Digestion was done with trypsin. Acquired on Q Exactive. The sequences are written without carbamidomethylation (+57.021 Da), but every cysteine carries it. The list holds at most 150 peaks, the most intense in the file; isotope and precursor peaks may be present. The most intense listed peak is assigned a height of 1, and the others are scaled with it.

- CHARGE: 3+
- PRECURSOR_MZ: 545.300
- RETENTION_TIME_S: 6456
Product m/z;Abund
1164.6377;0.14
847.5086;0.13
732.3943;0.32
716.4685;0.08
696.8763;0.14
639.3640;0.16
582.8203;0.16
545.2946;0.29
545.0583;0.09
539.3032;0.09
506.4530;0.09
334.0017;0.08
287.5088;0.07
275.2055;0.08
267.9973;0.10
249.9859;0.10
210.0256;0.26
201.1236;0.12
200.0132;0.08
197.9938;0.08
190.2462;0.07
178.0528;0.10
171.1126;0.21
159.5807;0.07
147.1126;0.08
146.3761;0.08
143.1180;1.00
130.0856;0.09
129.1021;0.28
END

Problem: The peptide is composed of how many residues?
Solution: A total of 15 residues.

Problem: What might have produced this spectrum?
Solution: GLADISTEMKELAKK - 99%

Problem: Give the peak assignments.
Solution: y1-H2O (129.1021), y1-NH3 (130.0856), a2 (143.1180), y1 (147.1126), b2 (171.1126), internal-IS (201.1236), y2 (275.2055), y9^2 (539.3032), y10^2 (582.8203), y11^2 (639.3640), y12^2 (696.8763), y6 (716.4685), y13^2 (732.3943), y7 (847.5086), y10 (1164.6377)

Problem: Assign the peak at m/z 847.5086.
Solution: The signal at m/z 847.5086 corresponds to y7, namely the last 7 residues (MKELAKK), charge 1+.

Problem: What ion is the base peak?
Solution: mz=143.1180; ion=a2; description=the first 2 residues (GL), charge 1+, minus CO

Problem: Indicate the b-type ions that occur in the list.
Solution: b2.

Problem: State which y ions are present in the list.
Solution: y1, y2, y6, y7, y9, y10, y11, y12 and y13.